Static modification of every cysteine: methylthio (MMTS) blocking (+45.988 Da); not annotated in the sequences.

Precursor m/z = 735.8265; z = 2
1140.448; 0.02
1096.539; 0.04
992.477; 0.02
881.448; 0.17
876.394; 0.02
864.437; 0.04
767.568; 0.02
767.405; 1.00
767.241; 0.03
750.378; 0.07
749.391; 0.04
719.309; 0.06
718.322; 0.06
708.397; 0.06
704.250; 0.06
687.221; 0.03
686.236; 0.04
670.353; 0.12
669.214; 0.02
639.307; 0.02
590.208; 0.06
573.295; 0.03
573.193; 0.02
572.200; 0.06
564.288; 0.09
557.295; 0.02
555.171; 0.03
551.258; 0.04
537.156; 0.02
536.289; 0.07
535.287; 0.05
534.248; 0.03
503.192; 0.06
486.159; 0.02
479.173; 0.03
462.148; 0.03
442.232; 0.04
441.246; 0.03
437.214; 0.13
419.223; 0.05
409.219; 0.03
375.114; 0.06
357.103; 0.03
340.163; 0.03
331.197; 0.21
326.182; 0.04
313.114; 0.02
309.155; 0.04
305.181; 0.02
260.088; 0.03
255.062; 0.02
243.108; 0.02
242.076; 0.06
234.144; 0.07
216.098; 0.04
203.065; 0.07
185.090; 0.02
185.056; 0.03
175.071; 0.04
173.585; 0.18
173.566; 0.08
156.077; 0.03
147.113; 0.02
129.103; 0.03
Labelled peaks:
147.113  y1 +K
234.144  y2 +S
331.197  y3 +P
573.295  y5 +NQ
670.353  y6 +P
767.405  y7 +P
881.448  y8 +N
1096.539  y10 +SQ
203.065  b2 +DS
260.088  b3 +G
375.114  b4 +D
462.148  b5 +S
590.208  b6 +Q
704.250  b7 +N
1140.448  b11
129.103  y1-H2O
441.246  y4-H2O
442.232  y4-NH3
749.391  y7-H2O
750.378  y7-NH3
992.477  y9-NH3
185.056  b2-H2O
242.076  b3-H2O
357.103  b4-H2O
572.200  b6-H2O
686.236  b7-H2O
687.221  b7-NH3
175.071  a2
185.090  int. PS
216.098  int. SQ
243.108  int. QN
309.155  int. NPP
340.163  int. QNP
437.214  int. QNPP
Sequence: DSGDSQNPPNQPSK - almost certain, 99%
Mods: none
Elemental formula: C58H91N19O26
Error: +0.1 ppm
Explained intensity: 68%
Backbone bonds with an ion: 11 of 13
Termini: one end was not made by the enzyme

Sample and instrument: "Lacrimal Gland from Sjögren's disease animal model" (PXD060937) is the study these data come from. The sample derives from Mus musculus. Experimental condition: material: lacrimal gland; strain: NOR/LtJ (NOD-derived); health: Sjögren's disease model (dry eye); time: 38 weeks of age; extract: urea lysate, S-Trap tryptic digest. Digestion protease: trypsin. The fragmentation method was HCD, and the measurements were made on Orbitrap Fusion ETD.